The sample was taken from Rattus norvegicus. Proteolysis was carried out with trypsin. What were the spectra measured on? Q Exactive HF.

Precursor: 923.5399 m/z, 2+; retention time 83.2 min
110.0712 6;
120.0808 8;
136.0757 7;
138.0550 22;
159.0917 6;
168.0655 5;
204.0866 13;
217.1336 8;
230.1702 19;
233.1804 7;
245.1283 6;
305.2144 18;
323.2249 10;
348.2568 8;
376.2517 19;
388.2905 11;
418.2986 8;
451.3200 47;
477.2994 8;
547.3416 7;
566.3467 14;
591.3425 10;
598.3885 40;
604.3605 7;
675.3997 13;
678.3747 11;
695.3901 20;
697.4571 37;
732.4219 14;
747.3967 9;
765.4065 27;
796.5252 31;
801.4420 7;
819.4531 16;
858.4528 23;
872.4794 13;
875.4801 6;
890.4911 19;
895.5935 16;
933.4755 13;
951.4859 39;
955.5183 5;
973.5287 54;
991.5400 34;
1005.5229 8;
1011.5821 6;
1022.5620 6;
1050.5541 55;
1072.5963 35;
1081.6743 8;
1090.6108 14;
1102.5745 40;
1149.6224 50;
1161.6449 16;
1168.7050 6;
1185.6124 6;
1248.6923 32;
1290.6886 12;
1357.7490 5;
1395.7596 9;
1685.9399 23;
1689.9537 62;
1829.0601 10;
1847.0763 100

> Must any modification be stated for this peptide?
Yes, the peptide bears a TMTpro tag on the N-terminus and a TMTpro tag on K11.

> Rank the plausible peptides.
(+304.21)-ATNSSWVVVFK(+304.21)
Chance of being right: 0.99

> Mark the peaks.
1050.5541 -> b7, 1149.6224 -> b8, 451.3200 -> y1, 598.3885 -> y2, 951.4859 -> b6, 697.4571 -> y3, 1248.6923 -> b9, 796.5252 -> y4, 765.4065 -> b5, 376.2517 -> b1, 305.2144 -> cleaved tag, 895.5935 -> y5, 933.4755 -> b6-H2O, 678.3747 -> b4, 591.3425 -> b3, 1395.7596 -> b10, 747.3967 -> b5-H2O, 120.0808 -> imm F, 348.2568 -> a1, 1081.6743 -> y6, 477.2994 -> b2, 159.0917 -> imm W, 1022.5620 -> a7, 1168.7050 -> y7

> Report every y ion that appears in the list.
y1, y2, y3, y4, y5, y6 and y7.

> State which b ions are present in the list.
b1, b2, b3, b4, b5, b6, b7, b8, b9 and b10.

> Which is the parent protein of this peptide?
Clathrin coat assembly protein AP180 (Snap91, Q05140), residues 67 to 77.